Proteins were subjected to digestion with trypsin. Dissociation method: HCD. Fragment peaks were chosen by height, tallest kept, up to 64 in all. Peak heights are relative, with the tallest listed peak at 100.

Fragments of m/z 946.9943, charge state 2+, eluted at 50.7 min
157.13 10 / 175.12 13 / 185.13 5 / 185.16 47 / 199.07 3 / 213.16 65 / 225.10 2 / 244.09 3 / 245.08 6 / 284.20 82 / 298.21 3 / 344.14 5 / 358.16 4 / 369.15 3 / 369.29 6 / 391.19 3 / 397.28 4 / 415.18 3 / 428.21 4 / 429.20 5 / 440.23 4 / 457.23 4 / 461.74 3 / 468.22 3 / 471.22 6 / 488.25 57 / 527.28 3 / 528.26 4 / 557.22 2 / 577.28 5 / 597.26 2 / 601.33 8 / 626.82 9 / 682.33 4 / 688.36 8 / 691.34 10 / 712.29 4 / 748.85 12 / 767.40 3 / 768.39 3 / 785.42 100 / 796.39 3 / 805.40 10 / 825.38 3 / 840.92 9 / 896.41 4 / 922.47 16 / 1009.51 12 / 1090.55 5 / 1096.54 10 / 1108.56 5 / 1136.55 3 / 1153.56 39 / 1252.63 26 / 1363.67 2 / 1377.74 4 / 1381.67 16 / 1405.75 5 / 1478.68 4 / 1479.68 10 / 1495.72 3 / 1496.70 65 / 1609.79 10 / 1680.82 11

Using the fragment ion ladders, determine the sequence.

The precursor is at m/z 946.9943, its charge is 2+, and its neutral mass is 1891.974 Da.

y series, read from the C-terminus, beginning at water plus a proton (19.018):
y1 175.12: +156.10 = R
y3 391.19: +216.07 = possibly D + T, or E + S (order not shown)
y4 488.25: +97.06 = P
y5 601.33: +113.08 = L/I
y6 688.36: +87.03 = S
y7 785.42: +97.06 = P
y8 922.47: +137.05 = H
y9 1009.51: +87.04 = S
y10 1096.54: +87.03 = S
y11 1153.56: +57.02 = G
y12 1252.63: +99.07 = V
y13 1381.67: +129.04 = E
y14 1496.70: +115.03 = maybe D
y15 1609.79: +113.09 = L/I
y16 1680.82: +71.03 = A
Remaining mass between the last y ion and MH+: 212.16 = possibly L/I + V (order not shown)

For the b series, read from the N-terminus and start from a proton (1.007):
b2 213.16: +212.15 = possibly L/I + V (order not shown)
b3 284.20: +71.04 = A
b4 397.28: +113.08 = L/I
b? 1108.56: +711.28 = an open gap

Result: <gap 212.15>AL<gap 115.03>EVGSSHPSLP<gap 216.07>R, incomplete where a mass is shown. L is written for L/I.

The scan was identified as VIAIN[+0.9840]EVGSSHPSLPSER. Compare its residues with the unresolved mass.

Gap 212.15 -> VI (212.152)
Gap 115.03 -> N[+0.9840] (115.027)
Gap 216.07 -> SE (216.075)
The whole peptide comes to 1891.964 Da, against 1891.974 measured.

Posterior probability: 99%
Marked peaks: y1 175.12 | y3 391.19 | y4 488.25 | y5 601.33 | y6 688.36 | y7 785.42 | y8 922.47 | y9 1009.51 | y10 1096.54 | y11 1153.56 | y11(2+) 577.28 | y12 1252.63 | y12(2+) 626.82 | y13 1381.67 | y13(2+) 691.34 | y14 1496.70 | y14(2+) 748.85 | y15 1609.79 | y15(2+) 805.40 | y16 1680.82 | y16(2+) 840.92 | b2 213.16 | b3 284.20 | b4 397.28 | b11 1108.56 | y4-17 471.22 | y7-18 767.40 | y7-17 768.39 | y13-18 1363.67 | y13-18(2+) 682.33 | y14-18 1478.68 | y14-17 1479.68 | y15-18(2+) 796.39 | b11-18 1090.55 | a2 185.16 | a4 369.29 | IA-28 internal 157.13 | IA internal 185.13 | SH internal 225.10 | N[+0.9840]E internal 245.08 | IAI internal 298.21 | N[+0.9840]EV internal 344.14 | IN[+0.9840]E internal 358.16 | GSSH internal 369.15 | AIN[+0.9840]E internal 429.20 | IN[+0.9840]EV internal 457.23